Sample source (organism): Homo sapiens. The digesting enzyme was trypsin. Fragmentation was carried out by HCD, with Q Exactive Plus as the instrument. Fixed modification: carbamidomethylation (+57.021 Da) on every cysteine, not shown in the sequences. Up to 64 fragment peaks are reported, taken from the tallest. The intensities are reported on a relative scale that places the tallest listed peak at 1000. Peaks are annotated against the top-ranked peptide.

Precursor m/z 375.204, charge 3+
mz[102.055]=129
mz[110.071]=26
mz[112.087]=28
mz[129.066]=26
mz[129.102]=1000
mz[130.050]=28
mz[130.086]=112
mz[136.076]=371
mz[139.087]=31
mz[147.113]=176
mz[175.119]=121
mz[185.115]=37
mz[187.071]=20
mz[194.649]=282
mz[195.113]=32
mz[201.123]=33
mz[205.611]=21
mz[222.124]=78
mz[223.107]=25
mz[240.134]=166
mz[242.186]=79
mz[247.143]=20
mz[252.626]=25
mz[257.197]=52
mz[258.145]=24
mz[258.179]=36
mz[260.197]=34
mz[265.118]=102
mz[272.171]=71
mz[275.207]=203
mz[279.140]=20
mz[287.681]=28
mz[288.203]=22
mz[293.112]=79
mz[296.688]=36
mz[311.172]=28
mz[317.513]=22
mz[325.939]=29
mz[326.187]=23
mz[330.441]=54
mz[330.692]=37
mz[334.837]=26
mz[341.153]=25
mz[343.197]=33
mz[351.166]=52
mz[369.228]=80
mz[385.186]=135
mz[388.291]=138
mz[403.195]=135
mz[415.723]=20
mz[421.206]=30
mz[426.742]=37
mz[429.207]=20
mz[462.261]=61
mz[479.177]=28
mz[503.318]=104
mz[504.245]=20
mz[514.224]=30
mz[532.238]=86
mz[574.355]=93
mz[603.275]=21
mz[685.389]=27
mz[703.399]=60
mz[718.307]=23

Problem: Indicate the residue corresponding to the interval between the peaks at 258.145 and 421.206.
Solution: The match is tyrosine (Y): gap 163.061, residue mass 163.063.

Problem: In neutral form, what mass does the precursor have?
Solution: 1122.590 Da = 3 × (m/z − 1.00728).

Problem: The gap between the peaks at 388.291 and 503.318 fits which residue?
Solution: Subtraction gives 115.027, which matches the residue mass of aspartate (D) (115.027).

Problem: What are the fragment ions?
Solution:
y(1)+ +K	147.113
y(2)+ +K	275.207
y(3)+ +L	388.291
y(3)++	194.649
y(4)+ +D	503.318
y(5)+ +A	574.355
y(5)++	287.681
y(6)+ +E	703.399
b(2)+ +EK	258.145
b(3)+ +Y	421.206
y(1)-H2O+	129.102
y(1)-NH3+	130.086
y(2)-H2O+	257.197
y(2)-NH3+	258.179
y(6)-H2O+	685.389
y(6)-H2O++	343.197
b(2)-H2O+	240.134
b(3)-H2O+	403.195
b(4)-H2O+	532.238
b(5)-H2O+	603.275
b(6)-H2O+	718.307
a(1)+	102.055
AD internal	187.071
LK internal	242.186
YE-CO internal	265.118
YE internal	293.112
YEAD internal	479.177
Imm-Y	136.076

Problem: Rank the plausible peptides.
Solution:
1) EKYEADLKK (secure, 99%)